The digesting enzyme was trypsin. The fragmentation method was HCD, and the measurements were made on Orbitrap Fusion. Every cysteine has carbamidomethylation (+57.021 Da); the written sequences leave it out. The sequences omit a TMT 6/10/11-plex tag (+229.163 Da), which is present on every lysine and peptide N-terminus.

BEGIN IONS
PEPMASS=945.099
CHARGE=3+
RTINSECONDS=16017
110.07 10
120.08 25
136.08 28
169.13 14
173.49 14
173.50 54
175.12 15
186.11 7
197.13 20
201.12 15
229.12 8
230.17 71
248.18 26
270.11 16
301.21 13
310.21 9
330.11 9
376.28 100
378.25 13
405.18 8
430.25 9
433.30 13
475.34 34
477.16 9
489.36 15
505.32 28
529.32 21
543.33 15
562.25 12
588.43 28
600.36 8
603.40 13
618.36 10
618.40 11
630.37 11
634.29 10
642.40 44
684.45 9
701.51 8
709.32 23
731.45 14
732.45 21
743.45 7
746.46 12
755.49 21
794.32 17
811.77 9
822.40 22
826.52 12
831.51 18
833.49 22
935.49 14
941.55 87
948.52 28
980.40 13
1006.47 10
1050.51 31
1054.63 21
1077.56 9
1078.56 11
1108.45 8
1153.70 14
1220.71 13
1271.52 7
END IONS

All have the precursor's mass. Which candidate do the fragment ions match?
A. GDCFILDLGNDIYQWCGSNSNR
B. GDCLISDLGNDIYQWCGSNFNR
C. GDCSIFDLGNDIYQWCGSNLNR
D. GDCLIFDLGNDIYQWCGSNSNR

A

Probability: 0.99
Fragment ions: 230.17 = intact tag; 1050.51 = b7; 136.08 = imm. Y; 120.08 = imm. F; 709.32 = b4; 822.40 = b5; 794.32 = y7; 175.12 = y1; 935.49 = b6; 980.40 = y8; 562.25 = b3; 634.29 = y6; 1108.45 = y9; 1271.52 = y10
Looks chimeric with: AVELLADIVQNCSLEDSQIEK, charge 3, m/z 944.84; its peaks: 376.28 = y1; 505.32 = y2; 529.32 = b3; 618.40 = y3; 642.40 = b4; 746.46 = y4; 755.49 = b5; 826.52 = b6; 833.49 = y5; 941.55 = b7; 948.52 = y6; 1054.63 = b8; 1077.56 = y7; 1153.70 = b9